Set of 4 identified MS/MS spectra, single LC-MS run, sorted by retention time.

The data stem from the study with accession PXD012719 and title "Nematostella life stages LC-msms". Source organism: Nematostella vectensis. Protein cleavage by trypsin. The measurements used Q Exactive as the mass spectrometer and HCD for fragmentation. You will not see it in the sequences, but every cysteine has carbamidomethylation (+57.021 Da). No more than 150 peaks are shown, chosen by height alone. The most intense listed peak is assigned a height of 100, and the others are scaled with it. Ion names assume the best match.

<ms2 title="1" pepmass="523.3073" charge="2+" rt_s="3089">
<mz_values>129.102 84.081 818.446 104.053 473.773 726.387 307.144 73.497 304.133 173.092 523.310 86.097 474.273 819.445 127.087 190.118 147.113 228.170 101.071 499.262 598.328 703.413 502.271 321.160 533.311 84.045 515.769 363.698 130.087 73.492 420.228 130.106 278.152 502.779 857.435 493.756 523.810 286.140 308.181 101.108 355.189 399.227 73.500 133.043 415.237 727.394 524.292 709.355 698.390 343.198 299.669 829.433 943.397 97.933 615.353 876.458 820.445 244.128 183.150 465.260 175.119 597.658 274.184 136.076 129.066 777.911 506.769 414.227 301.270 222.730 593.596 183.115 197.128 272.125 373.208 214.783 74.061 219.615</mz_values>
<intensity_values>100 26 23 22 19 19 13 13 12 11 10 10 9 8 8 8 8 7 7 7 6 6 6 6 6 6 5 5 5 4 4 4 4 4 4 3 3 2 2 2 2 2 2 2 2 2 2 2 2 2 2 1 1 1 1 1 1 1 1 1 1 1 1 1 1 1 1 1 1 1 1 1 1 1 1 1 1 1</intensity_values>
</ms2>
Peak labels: 129.102 [y1-H2O+], 84.081 [K-NH3 immonium], 818.446 [y7+], 473.773 [y8++], 307.144 [y2+], 523.310 [precursor++], 86.097 [L/I immonium], 474.273 [y8++ 13C], 819.445 [y7+ 13C], 147.113 [y1+], 228.170 [b2+], 703.413 [y6+], 533.311 [y4+], 130.087 [y1-NH3+], 420.228 [y3+], 130.106 [y1-H2O+ 13C], 523.810 [precursor++ 13C], 286.140 [int(DGI)], 101.108 [K immonium], 399.227 [int(DGIL)], 133.043 [C(cam) immonium], 343.198 [b3+], 820.445 [y7+ 13C2], 465.260 [y8-NH3++]
Candidate: VKDGILLCK [high]
Calculated monoisotopic mass: 1044.6002 Da | Precursor mass error: -0.1 ppm | Order not shown by the fragments: G4-I5

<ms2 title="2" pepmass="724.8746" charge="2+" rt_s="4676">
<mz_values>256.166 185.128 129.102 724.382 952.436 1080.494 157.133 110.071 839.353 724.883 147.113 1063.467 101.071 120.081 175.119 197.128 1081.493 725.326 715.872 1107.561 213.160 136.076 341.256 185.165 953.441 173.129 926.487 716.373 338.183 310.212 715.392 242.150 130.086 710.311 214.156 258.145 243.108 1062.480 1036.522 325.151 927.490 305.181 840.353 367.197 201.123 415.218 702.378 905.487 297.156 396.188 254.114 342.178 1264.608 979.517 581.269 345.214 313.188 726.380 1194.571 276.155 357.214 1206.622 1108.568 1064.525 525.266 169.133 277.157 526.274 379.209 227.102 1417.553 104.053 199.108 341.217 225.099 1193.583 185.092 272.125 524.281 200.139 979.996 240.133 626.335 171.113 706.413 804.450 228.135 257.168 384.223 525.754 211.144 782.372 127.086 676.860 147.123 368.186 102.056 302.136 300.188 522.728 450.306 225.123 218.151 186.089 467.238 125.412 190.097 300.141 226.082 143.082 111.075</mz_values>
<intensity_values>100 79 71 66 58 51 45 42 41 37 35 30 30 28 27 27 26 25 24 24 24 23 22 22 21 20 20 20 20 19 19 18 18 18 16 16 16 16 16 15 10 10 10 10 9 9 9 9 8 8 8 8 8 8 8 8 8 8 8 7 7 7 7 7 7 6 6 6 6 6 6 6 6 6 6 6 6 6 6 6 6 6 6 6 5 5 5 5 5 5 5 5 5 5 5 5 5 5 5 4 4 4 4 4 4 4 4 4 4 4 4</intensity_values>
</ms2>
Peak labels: 129.102 [y1-H2O+], 147.113 [y1+], 101.071 [a1+], 715.872 [precursor-H2O++], 1107.561 [y11+], 716.373 [precursor-H2O++ 13C], 130.086 [y1-NH3+], 243.108 [b2+], 1036.522 [y10+], 325.151 [b3-NH3+], 305.181 [y3+], 905.487 [y9+], 396.188 [b4-NH3+], 342.178 [b3+], 1206.622 [y12+], 1108.568 [y11+ 13C], 104.053 [M immonium], 225.099 [b2-H2O+], 804.450 [y8+], 102.056 [E immonium], 226.082 [b2-NH3+]
Candidate: QNVAMTGELSLTGK [high]
Calculated monoisotopic mass: 1447.7341 Da | Precursor mass error: +0.4 ppm | Order not shown by the fragments: Q1-N2, G7-L11, T12-G13

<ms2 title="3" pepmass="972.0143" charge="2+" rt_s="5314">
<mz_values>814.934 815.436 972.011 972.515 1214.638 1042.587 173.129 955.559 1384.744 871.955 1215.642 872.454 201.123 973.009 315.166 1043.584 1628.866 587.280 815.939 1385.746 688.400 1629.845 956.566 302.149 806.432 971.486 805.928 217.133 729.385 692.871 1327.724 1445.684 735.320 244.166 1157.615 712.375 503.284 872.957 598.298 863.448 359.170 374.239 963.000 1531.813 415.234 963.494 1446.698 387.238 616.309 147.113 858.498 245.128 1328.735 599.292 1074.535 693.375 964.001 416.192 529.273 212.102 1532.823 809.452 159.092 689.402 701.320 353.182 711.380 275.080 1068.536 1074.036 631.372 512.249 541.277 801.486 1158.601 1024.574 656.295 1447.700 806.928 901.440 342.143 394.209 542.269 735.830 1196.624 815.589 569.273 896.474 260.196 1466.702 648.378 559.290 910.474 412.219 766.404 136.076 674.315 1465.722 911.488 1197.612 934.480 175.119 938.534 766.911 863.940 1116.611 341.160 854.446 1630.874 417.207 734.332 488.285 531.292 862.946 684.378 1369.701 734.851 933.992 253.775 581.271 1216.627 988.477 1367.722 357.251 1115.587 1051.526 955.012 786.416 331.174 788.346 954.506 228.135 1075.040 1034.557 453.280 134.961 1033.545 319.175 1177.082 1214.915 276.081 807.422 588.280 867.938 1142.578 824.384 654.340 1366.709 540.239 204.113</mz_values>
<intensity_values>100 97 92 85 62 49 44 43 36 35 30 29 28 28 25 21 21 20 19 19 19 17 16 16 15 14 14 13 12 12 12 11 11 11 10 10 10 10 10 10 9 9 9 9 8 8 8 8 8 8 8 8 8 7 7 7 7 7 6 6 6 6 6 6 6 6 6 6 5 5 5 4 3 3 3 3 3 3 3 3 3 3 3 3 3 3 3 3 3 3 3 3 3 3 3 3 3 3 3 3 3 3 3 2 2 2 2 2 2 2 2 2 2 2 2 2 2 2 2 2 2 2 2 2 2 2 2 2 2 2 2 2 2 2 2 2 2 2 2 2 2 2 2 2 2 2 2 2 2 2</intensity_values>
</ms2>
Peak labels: 814.934 [y16++], 815.436 [y16++ 13C], 972.011 [precursor++], 972.515 [precursor++ 13C], 1214.638 [y12+], 1042.587 [y10+], 173.129 [a2+], 955.559 [y9+], 1384.744 [y14+], 871.955 [y17++], 1215.642 [y12+ 13C], 872.454 [y17++ 13C], 201.123 [b2+], 973.009 [precursor++ 13C2], 315.166 [b3+], 1043.584 [y10+ 13C], 1628.866 [y16+], 587.280 [int(PFGLGD)], 815.939 [y16++ 13C2], 1385.746 [y14+ 13C], 688.400 [y6+], 956.566 [y9+ 13C], 302.149 [int(PFG)], 806.432 [y16-NH3++], 805.928 [y16-H2O++], 217.133 [int(PF-CO)], 729.385 [b7+], 692.871 [y14++], 1327.724 [y13+], 1157.615 [y11+], 712.375 [b7-NH3+], 503.284 [y4+], 872.957 [y17++ 13C2], 598.298 [b6-H2O+], 863.448 [y17-NH3++], 359.170 [int(NPF)], 374.239 [y3+], 963.000 [precursor-H2O++], 1531.813 [y15+], 415.234 [int(PFGL)], 963.494 [precursor-H2O++ 13C], 616.309 [b6+], 147.113 [y1+], 858.498 [y8+], 245.128 [int(PF)], 1328.735 [y13+ 13C], 693.375 [y14++ 13C], 964.001 [precursor-H2O++ 13C2], 416.192 [int(NPFG)], 212.102 [int(NP)], 1532.823 [y15+ 13C], 689.402 [y6+ 13C], 711.380 [b7-H2O+], 631.372 [y5+], 541.277 [b5-H2O+], 801.486 [y7+], 1024.574 [y10-H2O+], 806.928 [y16-NH3++ 13C], 901.440 [b9+], 394.209 [b4-H2O+], 1196.624 [y12-H2O+], 260.196 [y2+], 559.290 [b5+], 412.219 [b4+], 766.404 [y15++], 1197.612 [y12-NH3+], 938.534 [y9-NH3+], 766.911 [y15++ 13C], 531.292 [a5+], 862.946 [y17-H2O++], 988.477 [b10+], 1367.722 [y14-NH3+], 786.416 [b8+], 228.135 [int(IN)], 453.280 [int(PGLGK)], 807.422 [y16-NH3++ 13C2], 588.280 [int(PFGLGD) 13C]
Candidate: SINPFGLGDSPGLGKENLK [high]
Calculated monoisotopic mass: 1942.0160 Da | Precursor mass error: -1.0 ppm | Order not shown by the fragments: S1-I2

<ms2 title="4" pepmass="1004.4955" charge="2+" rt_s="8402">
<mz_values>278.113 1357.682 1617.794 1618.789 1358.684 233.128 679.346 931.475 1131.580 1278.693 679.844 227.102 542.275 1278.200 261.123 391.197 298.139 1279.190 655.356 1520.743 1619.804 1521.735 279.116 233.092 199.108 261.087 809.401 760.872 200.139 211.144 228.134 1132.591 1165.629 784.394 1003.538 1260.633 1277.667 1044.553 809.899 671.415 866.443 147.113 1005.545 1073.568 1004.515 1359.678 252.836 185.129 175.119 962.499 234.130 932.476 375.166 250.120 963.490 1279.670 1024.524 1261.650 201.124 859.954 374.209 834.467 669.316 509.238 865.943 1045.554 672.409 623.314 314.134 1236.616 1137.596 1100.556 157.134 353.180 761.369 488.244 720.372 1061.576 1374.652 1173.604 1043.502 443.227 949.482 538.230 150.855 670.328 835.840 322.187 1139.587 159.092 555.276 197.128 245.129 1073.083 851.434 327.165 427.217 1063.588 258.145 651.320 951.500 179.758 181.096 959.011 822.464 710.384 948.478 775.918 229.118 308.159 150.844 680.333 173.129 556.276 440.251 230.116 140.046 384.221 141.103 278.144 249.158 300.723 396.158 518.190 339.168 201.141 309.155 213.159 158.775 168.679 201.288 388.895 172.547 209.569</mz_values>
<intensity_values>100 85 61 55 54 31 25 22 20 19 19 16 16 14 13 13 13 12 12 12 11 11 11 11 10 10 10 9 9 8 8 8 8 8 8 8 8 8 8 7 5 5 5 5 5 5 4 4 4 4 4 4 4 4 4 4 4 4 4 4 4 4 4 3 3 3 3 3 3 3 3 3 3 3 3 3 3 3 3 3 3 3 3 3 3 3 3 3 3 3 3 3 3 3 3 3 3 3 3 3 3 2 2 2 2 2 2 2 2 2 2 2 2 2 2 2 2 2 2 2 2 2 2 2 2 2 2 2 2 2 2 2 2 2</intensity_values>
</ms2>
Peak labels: 278.113 [b2+], 1357.682 [y11+], 1617.794 [y13+], 1618.789 [y13+ 13C], 1358.684 [y11+ 13C], 233.128 [int(PY-CO)], 679.346 [y11++], 931.475 [y7+], 1131.580 [y9+], 679.844 [y11++ 13C], 227.102 [int(PE)], 542.275 [y4+], 261.123 [int(PY)], 391.197 [b3+], 655.356 [y5+], 1520.743 [y12+], 1619.804 [y13+ 13C2], 1521.735 [y12+ 13C], 279.116 [b2+ 13C], 199.108 [int(PE-CO)], 261.087 [b2-NH3+], 809.401 [y13++], 760.872 [y12++], 200.139 [int(NL-CO)], 211.144 [int(LP)], 228.134 [int(NL)], 1132.591 [y9+ 13C], 784.394 [y6+], 1260.633 [y10+], 1044.553 [y8+], 809.899 [y13++ 13C], 866.443 [y14++ 13C], 1359.678 [y11+ 13C2], 175.119 [y1+], 234.130 [int(PY-CO) 13C], 932.476 [y7+ 13C], 250.120 [a2+], 201.124 [int(SI)], 374.209 [int(LPY)], 865.943 [y14++], 1045.554 [y8+ 13C], 314.134 [int(PES)], 761.369 [y12++ 13C], 488.244 [b4+], 322.187 [y2+], 427.217 [int(PESI)], 651.320 [b5+], 173.129 [int(SI-CO)], 201.141 [int(NL-CO) 13C]
Candidate: YNLPYPESIFEIGYFR [high]
Calculated monoisotopic mass: 2006.9778 Da | Precursor mass error: -0.7 ppm | Order not shown by the fragments: Y1-N2, G13-Y14